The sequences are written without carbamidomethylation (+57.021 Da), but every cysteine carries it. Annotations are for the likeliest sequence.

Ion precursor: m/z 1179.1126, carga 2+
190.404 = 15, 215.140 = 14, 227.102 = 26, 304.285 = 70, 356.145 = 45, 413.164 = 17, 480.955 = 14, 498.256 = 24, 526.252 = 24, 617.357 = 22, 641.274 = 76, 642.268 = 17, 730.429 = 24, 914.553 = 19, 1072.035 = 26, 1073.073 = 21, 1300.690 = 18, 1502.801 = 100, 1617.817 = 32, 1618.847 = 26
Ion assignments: 617.357 (y5) | 730.429 (y6) | 914.553 (y8) | 1502.801 (y13) | 1617.817 (y14) | 1072.035 (y19^2) | 215.140 (b2) | 356.145 (internal PEE) | 413.164 (internal PEEG) | 641.274 (internal PEEGID)
Interpretation: TIPEEGIDPDNYVALLVEELK, probability 0.90
Mods: none; Error: +2.4 ppm; Explained intensity: 59%; Backbone bonds with an ion: 6 of 20; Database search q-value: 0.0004; Stretches of unproven order: T1-I2, P3-I7, P9-V13, A14-L15, V17-K21

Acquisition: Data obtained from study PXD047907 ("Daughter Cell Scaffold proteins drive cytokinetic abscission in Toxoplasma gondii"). Sample species: Toxoplasma gondii GT1. Sample conditions: material: tachyzoites. Peptides were generated by digestion with trypsin. Instrument = Q Exactive.